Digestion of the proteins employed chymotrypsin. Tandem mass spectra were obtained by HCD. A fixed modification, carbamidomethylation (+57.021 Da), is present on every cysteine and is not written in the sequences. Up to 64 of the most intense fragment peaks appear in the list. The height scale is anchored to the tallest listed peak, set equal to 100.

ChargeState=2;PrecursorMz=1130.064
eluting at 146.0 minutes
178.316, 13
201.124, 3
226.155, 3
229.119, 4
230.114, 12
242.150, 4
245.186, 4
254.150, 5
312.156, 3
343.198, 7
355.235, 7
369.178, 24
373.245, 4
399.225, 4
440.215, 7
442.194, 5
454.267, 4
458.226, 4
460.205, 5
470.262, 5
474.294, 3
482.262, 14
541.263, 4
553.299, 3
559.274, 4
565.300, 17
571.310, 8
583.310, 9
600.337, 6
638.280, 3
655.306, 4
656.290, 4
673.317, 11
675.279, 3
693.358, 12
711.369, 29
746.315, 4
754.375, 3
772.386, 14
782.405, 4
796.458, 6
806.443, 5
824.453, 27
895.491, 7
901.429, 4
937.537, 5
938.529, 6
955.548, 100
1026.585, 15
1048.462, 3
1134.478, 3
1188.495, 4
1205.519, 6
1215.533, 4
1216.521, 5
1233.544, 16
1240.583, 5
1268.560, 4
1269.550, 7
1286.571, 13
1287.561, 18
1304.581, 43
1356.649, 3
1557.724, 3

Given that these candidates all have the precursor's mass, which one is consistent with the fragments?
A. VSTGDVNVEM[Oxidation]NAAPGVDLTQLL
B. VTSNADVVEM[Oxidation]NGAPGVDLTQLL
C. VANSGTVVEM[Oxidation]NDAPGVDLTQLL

VSTGDVNVEM[Oxidation]NAAPGVDLTQLL, candidate A. Count of matched b and y ions: 14 for A, 9 for B and 8 for C.

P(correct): 99%
Fragment assignments:
| m/z | ion |
|---|---|
| 245.186 | y2 |
| 373.245 | y3 |
| 474.294 | y4 |
| 955.548 | y9 |
| 1026.585 | y10 |
| 460.205 | b5 |
| 559.274 | b6 |
| 673.317 | b7 |
| 772.386 | b8 |
| 901.429 | b9 |
| 1048.462 | b10 |
| 1233.544 | b12 |
| 1304.581 | b13 |
| 1557.724 | b16 |
| 355.235 | y3-18 |
| 937.537 | y9-18 |
| 938.529 | y9-17 |
| 442.194 | b5-18 |
| 541.263 | b6-18 |
| 655.306 | b7-18 |
| 656.290 | b7-17 |
| 754.375 | b8-18 |
| 1215.533 | b12-18 |
| 1216.521 | b12-17 |
| 1240.583 | b13-64 |
| 1286.571 | b13-18 |
| 1287.561 | b13-17 |
| 201.124 | VE-28 internal |
| 229.119 | VE internal |
| 230.114 | TQ internal |
| 242.150 | QL internal |
| 254.150 | PGV internal |
| 343.198 | LTQ internal |
| 369.178 | PGVD internal |
| 458.226 | DLTQ internal |
| 482.262 | PGVDL internal |
| 583.310 | PGVDLT internal |